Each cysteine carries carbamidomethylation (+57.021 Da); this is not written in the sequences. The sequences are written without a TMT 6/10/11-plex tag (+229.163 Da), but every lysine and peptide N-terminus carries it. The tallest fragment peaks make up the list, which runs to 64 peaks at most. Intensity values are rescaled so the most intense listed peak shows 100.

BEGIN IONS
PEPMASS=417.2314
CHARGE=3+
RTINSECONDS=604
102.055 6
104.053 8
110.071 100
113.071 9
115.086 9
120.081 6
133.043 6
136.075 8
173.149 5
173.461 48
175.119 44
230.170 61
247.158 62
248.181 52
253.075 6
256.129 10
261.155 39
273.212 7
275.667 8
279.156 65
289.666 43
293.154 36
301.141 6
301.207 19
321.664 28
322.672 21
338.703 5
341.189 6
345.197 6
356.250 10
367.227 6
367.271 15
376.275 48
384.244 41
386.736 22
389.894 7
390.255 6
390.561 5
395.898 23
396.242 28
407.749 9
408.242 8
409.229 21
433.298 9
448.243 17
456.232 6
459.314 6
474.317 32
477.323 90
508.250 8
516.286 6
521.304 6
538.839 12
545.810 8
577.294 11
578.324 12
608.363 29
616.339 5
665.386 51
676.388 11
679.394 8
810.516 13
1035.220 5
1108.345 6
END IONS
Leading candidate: AM[+15.9949]HGMTK
P(correct): 0.99
Mods: oxidation on M2 | Calculated mass: 1248.6724 Da | Precursor error: -0.1 ppm | Share of listed intensity explained: 44% | Bond coverage: 6 of 6 | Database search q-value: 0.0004 | Protein's organism: Homo sapiens | Residues whose order the peaks leave open: none
Interpreted peaks:
376.275: y1
477.323: y2
608.363: y3
665.386: y4
301.207: b1
448.243: b2
293.154: b3++
321.664: b4++
459.314: y2-H2O
384.244: b2-CH4SO
521.304: b3-CH4SO
578.324: b4-CH4SO
273.212: a1
395.898: p-CH4SO+++
104.053: M immonium
110.071: H immonium
230.170: cleaved tag

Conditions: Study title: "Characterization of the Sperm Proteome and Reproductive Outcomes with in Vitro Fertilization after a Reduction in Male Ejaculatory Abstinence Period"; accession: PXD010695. The specimen is from Homo sapiens. Experimental condition: material: sperm from semen; clinical group: normal. The protease used was trypsin. These are HCD spectra acquired on Orbitrap Fusion.